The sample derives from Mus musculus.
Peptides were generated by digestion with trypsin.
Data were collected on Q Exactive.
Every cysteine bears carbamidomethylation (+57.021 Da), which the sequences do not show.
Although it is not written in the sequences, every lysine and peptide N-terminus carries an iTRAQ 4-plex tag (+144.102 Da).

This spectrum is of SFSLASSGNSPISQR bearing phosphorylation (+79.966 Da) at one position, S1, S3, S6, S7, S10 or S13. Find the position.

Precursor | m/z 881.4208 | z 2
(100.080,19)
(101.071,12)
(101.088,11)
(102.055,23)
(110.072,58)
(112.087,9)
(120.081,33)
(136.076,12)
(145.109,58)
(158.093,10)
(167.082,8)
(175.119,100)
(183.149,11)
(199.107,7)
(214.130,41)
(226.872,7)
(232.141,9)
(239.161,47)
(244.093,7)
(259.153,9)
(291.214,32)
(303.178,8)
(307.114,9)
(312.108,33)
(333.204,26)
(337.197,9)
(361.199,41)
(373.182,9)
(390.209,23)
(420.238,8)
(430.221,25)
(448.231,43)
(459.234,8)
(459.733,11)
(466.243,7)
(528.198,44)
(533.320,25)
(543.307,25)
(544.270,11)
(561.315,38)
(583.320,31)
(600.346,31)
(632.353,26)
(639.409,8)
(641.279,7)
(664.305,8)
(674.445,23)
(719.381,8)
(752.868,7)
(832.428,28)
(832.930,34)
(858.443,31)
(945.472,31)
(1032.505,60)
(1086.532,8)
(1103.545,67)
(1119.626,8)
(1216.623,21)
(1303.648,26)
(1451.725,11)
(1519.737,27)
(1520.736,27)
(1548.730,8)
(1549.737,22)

Site = S1; peptide = S(+79.97)FSLASSGNSPISQR. Putting the modification on S1 matches b1 at 312.108 and y13 at 1303.648; putting it on S3 does not. The ion evidence from b1 at 312.108, y10 at 1032.505 and y11 at 1103.545 matches a modified S1 and not a modification on S6. With the modification on S1 there is a fit to b1 at 312.108, y10 at 1032.505 and y11 at 1103.545; with it on S7 there is not.

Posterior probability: 0.99
Ions assigned:
101.071	Imm-Q
112.087	Imm-R-NH3
120.081	Imm-F
145.109	whole tag
158.093	y1-NH3
175.119	y1
303.178	y2
312.108	b1
361.199	b2-H3PO4
373.182	y3-NH3
390.209	y3
448.231	b3-H3PO4
528.198	b3-H2O
561.315	b4-H3PO4
583.320	y5-NH3
600.346	y5
632.353	b5-H3PO4
641.279	b4-H2O
719.381	b6-H3PO4
832.428	precursor-H3PO4 2+
832.930	precursor-H3PO4 2+ 13C
858.443	y8
945.472	y9
1032.505	y10
1103.545	y11
1216.623	y12
1303.648	y13